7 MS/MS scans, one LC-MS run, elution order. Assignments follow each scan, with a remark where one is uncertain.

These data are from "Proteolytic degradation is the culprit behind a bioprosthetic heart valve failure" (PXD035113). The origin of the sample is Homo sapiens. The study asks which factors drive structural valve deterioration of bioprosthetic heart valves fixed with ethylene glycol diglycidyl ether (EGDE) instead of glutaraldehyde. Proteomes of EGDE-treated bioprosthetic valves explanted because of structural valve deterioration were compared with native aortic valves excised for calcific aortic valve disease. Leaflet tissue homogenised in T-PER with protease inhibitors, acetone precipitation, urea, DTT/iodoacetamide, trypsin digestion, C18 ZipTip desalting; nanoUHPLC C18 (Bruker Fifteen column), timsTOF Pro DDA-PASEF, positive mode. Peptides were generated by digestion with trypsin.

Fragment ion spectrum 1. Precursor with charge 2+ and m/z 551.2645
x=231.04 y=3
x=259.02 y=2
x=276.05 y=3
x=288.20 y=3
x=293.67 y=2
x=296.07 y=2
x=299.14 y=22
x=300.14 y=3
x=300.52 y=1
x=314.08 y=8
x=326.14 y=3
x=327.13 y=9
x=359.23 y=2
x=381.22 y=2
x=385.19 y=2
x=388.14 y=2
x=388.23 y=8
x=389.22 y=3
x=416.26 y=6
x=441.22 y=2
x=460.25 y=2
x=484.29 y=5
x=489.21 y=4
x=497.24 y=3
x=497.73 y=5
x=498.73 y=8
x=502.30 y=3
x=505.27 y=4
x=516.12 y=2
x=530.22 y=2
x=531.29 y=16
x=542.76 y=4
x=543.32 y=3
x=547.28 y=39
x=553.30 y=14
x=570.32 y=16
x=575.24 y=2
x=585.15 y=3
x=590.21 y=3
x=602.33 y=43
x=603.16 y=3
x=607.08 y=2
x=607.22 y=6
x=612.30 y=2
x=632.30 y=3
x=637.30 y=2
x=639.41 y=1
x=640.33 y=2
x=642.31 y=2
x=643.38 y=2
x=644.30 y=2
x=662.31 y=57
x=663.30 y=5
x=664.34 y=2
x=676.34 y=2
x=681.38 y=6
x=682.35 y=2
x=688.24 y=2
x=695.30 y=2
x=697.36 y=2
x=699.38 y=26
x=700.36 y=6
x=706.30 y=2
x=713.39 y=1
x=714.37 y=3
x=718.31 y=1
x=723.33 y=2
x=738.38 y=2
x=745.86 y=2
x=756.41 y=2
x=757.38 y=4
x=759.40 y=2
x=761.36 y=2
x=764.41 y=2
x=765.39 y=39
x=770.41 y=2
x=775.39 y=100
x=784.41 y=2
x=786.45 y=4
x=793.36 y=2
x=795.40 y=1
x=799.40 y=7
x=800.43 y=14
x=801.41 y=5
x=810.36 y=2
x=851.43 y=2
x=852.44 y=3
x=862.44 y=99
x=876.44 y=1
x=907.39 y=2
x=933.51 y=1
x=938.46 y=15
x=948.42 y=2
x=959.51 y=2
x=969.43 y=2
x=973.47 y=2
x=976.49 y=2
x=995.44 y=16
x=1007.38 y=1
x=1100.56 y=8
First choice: YYLTD(cam)VDR (weak)
Neutral mass: 1100.514 Da
Assigned peaks:
- 389.22: y3
- 662.31: y5
- 775.39: y6
- 938.46: y7
- 327.13: b2
- 644.30: y5-H2O
- 757.38: y6-H2O
- 695.30: b5-H2O
- 299.14: a2

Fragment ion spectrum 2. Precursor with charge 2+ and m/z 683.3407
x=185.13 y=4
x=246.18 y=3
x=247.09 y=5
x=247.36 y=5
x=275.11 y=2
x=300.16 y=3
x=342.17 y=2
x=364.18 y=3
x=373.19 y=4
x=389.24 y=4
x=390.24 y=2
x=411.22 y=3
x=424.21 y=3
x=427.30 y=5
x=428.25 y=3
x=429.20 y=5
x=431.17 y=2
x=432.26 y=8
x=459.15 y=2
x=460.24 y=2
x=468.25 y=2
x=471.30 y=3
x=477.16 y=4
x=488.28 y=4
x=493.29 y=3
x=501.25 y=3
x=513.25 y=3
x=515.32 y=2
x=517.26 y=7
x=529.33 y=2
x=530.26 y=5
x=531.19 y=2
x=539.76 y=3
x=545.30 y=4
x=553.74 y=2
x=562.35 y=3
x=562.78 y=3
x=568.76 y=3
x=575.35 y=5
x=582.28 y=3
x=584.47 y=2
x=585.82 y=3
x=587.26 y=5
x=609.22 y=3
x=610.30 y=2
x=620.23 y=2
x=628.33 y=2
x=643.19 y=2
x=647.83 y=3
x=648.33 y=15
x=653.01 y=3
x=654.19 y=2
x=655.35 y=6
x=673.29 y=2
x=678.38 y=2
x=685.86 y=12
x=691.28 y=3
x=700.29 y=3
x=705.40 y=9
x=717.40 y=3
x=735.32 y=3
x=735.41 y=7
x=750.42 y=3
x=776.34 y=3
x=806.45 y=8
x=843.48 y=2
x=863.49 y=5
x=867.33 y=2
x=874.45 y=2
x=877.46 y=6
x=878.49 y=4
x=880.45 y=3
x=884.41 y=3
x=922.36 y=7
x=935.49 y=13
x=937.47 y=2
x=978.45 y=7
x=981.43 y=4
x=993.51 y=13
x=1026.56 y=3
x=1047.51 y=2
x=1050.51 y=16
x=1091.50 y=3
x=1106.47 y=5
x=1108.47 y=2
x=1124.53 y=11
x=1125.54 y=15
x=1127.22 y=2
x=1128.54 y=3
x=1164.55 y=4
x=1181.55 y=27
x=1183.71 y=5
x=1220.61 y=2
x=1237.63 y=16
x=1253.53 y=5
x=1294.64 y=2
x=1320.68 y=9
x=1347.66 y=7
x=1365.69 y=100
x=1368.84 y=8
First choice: ALMDETMK(cam)ELK (very weak); else ALMDETM(cam)KELK (very weak); else ALMDETMKE(cam)LK (very weak)
Neutral mass: 1364.667 Da
Assigned peaks (top candidate):
- 389.24: y3
- 705.40: y5
- 806.45: y6
- 935.49: y7
- 468.25: y7(2+)
- 1050.51: y8
- 1181.55: y9
- 1294.64: y10
- 647.83: y10(2+)
- 185.13: b2
- 1106.47: b9
- 553.74: b9(2+)
- 1164.55: y9-NH3
- 582.28: y9-H2O(2+)

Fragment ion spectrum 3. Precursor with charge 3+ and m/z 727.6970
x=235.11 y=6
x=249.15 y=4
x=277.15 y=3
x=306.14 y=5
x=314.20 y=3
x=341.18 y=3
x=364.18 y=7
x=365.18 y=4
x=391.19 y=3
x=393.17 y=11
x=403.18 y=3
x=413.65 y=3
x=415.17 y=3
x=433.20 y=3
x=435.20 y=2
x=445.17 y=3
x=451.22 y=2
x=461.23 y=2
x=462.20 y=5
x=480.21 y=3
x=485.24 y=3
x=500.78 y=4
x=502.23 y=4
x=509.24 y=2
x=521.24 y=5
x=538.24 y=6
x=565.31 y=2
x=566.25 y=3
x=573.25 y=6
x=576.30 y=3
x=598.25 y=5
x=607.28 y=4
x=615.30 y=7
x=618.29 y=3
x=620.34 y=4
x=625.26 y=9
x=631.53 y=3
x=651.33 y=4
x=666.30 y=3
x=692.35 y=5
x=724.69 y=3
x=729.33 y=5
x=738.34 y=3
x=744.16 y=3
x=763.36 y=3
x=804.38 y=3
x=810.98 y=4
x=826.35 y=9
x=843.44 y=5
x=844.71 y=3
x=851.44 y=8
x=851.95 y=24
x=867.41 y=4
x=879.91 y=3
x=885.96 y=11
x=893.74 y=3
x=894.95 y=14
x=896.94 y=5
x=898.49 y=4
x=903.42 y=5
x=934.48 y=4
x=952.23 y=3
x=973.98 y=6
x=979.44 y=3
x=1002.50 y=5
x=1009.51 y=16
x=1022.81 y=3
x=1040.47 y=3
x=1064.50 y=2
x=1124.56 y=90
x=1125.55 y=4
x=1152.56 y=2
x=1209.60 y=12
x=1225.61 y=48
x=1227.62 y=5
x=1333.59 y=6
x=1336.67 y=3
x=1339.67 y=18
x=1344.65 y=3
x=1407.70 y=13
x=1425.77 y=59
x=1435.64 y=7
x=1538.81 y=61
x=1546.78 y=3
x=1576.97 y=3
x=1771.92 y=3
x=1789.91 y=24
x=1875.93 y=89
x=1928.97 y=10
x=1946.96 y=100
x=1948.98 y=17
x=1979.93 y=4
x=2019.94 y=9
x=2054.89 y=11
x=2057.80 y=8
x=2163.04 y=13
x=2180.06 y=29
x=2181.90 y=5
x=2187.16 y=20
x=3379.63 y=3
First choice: YAASSYLSLTPEQWKSH(cam)R (very weak); else YAASSYLSLTPEQWK(cam)SHR (very weak); else YAASSYLSLTPE(cam)QWKSHR (very weak)
Neutral mass: 2180.069 Da
Assigned peaks (top candidate):
- 1124.56: y8
- 1225.61: y9
- 1538.81: y12
- 851.44: y13(2+)
- 894.95: y14(2+)
- 1875.93: y15
- 1946.96: y16
- 973.98: y16(2+)
- 1009.51: y17(2+)
- 235.11: b2
- 306.14: b3
- 393.17: b4
- 480.21: b5
- 1407.70: y11-H2O
- 885.96: y14-H2O(2+)
- 1928.97: y16-H2O
- 462.20: b5-H2O
- 625.26: b6-H2O
- 738.34: b7-H2O
- 365.18: a4
- 451.22: SSYL internal

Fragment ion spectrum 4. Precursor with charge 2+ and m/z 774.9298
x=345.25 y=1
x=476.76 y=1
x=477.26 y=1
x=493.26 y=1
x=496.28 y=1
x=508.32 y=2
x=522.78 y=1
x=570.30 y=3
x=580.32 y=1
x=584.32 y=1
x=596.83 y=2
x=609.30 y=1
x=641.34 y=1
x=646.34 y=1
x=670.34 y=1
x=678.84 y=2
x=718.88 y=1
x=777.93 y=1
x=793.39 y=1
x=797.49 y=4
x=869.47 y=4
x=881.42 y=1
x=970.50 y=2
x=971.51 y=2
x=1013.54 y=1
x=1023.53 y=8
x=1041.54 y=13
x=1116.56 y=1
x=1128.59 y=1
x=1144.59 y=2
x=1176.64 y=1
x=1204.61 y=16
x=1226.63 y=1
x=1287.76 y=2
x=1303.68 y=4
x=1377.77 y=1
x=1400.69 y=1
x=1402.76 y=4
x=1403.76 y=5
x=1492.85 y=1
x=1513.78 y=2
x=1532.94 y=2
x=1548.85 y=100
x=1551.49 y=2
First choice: (cam)-RAPSTWLTAYVVK (weak)
Neutral mass: 1547.845 Da
Assigned peaks:
- 345.25: y3
- 508.32: y4
- 584.32: y10(2+)
- 570.30: b5
- 869.47: b7
- 970.50: b8
- 1041.54: b9
- 1204.61: b10
- 1303.68: b11
- 1402.76: b12
- 476.76: b8-H2O(2+)
- 1023.53: b9-H2O
- 1548.85: precursor
- 477.26: b8-H2O(2+) 13C
- 971.51: b8 13C
- 1403.76: b12 13C

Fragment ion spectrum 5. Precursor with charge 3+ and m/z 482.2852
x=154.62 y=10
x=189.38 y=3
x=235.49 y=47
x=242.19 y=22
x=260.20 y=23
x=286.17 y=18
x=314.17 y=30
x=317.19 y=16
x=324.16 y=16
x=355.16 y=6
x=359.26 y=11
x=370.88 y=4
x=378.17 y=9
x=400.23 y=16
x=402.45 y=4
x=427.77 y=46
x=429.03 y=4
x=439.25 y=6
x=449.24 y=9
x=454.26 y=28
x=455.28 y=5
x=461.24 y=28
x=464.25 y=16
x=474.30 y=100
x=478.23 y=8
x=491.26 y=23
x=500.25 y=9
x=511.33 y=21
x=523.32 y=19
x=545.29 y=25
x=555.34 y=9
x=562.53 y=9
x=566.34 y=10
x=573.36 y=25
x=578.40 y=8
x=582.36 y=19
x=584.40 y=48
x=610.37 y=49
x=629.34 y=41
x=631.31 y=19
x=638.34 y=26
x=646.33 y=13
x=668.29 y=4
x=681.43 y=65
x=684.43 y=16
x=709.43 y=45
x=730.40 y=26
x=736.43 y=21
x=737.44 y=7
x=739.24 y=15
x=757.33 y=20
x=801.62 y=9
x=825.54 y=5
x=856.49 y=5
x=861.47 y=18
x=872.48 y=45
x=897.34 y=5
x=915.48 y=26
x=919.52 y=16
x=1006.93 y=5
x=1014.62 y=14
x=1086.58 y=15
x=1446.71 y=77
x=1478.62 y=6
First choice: VKDLAT(-h2o)VYVDVLK (weak); else VKD(-h2o)LATVYVDVLK (very weak)
Neutral mass: 1443.834 Da
Assigned peaks (top candidate):
- 260.20: y2
- 359.26: y3
- 474.30: y4
- 573.36: y5
- 736.43: y6
- 610.37: b6
- 709.43: b7
- 872.48: b8
- 1086.58: b10
- 242.19: y2-H2O
- 555.34: y5-H2O
- 439.25: b4-NH3
- 582.36: a6
- 681.43: a7
- 314.17: VDV internal

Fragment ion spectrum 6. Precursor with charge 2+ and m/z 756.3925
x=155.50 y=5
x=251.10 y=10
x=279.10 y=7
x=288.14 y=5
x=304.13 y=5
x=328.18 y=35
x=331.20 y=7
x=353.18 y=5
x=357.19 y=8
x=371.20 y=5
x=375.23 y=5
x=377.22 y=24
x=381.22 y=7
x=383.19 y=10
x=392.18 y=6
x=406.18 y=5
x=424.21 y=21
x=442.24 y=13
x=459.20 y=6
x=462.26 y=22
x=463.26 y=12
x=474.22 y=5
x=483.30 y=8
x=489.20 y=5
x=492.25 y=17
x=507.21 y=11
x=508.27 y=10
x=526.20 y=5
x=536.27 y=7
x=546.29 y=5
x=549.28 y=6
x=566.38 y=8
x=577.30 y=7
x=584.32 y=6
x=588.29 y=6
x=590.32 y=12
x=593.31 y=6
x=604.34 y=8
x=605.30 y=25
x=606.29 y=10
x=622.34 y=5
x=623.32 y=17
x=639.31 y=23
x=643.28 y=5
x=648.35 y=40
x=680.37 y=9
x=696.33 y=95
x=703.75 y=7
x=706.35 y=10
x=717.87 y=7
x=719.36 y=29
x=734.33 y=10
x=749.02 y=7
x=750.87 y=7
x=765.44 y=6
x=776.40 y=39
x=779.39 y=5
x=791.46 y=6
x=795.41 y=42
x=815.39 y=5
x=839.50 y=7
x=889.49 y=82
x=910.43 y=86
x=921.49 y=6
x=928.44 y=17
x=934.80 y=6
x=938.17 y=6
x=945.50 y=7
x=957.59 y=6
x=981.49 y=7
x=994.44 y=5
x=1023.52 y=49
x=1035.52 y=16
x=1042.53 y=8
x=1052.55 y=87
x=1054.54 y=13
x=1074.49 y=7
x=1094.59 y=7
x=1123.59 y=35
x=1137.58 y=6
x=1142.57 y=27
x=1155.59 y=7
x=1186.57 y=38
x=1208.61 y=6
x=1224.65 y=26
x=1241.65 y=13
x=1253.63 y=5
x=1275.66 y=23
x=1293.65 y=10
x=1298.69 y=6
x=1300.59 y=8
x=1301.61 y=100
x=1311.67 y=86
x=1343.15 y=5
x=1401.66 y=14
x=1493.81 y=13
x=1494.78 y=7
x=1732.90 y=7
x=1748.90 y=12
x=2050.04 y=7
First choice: SISTAYLQWSS(fo)LK (moderate); else SISTAYLQWS(fo)SLK (very weak)
Neutral mass: 1510.770 Da
Assigned peaks (top candidate):
- 375.23: y3
- 462.26: y4
- 648.35: y5
- 776.40: y6
- 889.49: y7
- 1052.55: y8
- 1123.59: y9
- 1224.65: y10
- 1311.67: y11
- 623.32: b6
- 1137.58: b10
- 1035.52: y8-NH3
- 1293.65: y11-H2O
- 371.20: b4-H2O
- 605.30: b6-H2O

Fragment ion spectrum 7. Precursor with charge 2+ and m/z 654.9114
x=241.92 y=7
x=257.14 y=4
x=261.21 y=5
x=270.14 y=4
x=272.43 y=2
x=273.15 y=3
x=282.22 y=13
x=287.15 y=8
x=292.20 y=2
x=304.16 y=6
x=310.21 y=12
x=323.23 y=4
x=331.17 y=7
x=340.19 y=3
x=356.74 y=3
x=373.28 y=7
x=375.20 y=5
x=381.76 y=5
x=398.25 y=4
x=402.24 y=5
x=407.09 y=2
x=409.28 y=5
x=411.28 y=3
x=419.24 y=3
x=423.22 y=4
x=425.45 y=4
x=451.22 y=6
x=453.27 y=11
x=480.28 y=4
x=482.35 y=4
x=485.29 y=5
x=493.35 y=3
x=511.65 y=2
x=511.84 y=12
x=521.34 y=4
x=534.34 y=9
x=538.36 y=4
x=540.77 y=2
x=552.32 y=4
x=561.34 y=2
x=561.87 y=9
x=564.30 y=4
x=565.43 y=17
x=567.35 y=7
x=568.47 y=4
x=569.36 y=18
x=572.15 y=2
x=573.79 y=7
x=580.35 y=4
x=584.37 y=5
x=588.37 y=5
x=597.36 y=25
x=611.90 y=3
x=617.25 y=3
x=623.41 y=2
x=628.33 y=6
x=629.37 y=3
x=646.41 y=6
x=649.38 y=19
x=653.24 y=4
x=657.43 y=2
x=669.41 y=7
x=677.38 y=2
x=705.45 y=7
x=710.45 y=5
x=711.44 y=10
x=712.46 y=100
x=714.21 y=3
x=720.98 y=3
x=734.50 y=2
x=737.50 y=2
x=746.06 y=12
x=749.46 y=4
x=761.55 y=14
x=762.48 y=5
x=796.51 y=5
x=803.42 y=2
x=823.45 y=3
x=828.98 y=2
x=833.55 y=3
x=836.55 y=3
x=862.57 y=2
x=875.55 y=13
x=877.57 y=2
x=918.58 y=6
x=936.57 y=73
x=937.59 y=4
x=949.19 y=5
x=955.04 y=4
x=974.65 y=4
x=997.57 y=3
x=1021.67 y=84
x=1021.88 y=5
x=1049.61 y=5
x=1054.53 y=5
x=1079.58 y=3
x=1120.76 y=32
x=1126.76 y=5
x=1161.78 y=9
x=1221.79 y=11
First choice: STVLT(-h2o)IPEIIIK (strong)
Precursor mass error: +1.4 ppm; Share of listed intensity explained: 36%; Neutral mass: 1307.808 Da; Order not fixed by the main ion series: T2-V3, L4-I6, P7-E8, I11-K12
Assigned peaks:
- 373.28: y3
- 712.46: y6
- 356.74: y6(2+)
- 1021.67: y9
- 1221.79: y11
- 597.36: b6
- 823.45: b8
- 1049.61: b10
- 270.14: b3-H2O
- 569.36: a6
- 646.41: precursor-NH3(2+)
- 292.20: LT(-h2o)I-H2O internal
- 310.21: LT(-h2o)I internal
- 409.28: VLT(-h2o)I internal
- 423.22: T(-h2o)IPE internal
- 453.27: IPEI internal